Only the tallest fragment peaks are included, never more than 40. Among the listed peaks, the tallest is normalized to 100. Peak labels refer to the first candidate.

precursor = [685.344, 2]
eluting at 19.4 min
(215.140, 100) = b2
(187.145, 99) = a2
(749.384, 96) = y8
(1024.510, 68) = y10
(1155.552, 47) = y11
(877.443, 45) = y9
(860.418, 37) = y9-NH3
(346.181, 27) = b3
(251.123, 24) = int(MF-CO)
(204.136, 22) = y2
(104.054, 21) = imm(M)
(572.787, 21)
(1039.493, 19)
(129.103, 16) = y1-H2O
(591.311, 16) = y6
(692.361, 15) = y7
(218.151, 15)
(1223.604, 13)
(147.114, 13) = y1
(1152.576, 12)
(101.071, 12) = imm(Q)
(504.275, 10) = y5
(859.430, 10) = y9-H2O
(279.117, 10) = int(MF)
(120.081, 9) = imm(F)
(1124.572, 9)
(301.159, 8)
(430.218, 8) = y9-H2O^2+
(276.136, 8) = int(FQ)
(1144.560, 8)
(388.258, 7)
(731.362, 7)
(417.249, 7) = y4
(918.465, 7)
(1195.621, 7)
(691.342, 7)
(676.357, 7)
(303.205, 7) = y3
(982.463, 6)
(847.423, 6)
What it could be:
  TLMFQGTSSNVGK (99%)
Modified residues: none; Chemical formula: C58H96N16O20S; Monoisotopic mass: 1368.6708 Da; Bond coverage: 11 of 12; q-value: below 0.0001; Species: Acididesulfobacillus acetoxydans; Order taken from the database: T1-L2
Likely also present: FSRYELGEGLAK/2 at m/z 685.36, with 218.15 is y2, 388.26 is y4, 982.46 is b8, 1039.49 is b9, 1152.58 is b10, 1223.60 is b11

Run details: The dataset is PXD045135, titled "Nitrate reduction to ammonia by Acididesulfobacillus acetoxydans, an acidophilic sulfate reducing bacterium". The analysed material came from Acididesulfobacillus acetoxydans. Experimental condition: strain: DSM 29876; material: cells; medium: anoxic basal medium with glycerol and yeast extract; time: mid-exponential phase; treatment: nitrate as electron acceptor (20 mM nitrate). Digestion of the proteins employed trypsin. Mass spectrometer Orbitrap Exploris 480, fragmentation HCD.